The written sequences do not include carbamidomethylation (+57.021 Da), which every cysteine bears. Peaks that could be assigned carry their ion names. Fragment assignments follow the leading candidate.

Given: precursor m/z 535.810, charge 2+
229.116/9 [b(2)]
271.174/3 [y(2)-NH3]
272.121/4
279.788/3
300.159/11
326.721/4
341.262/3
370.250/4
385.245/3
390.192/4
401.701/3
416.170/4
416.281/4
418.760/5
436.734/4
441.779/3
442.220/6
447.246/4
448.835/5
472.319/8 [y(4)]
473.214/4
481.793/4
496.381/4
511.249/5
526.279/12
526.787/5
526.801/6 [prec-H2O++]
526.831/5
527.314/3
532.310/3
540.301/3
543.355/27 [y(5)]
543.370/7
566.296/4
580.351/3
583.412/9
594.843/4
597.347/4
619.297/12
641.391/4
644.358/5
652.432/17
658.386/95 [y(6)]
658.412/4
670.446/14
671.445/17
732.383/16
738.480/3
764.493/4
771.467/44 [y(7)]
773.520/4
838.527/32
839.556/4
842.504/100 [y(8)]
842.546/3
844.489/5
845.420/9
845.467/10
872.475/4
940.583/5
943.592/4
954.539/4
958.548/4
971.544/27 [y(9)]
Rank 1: VEAIDAALLR (prob. 0.99)
PTMs: none; Monoisotopic mass: 1069.6132 Da; Explained intensity: 48%; Cleavages seen: 6 of 9; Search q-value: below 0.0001; From protein: Dystonin (DST, A0AAA9SCC2); Protein positions: 5902-5911; Taxon: Bos taurus

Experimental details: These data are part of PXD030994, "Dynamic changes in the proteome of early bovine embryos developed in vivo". The analysed material came from Bos taurus. Sample conditions: strain: Holstein (donor dams); material: pooled embryos; setting: developed in vivo; time: blastocyst. Protease for the digest: trypsin. The mass spectrometer used for acquisition was timsTOF Pro.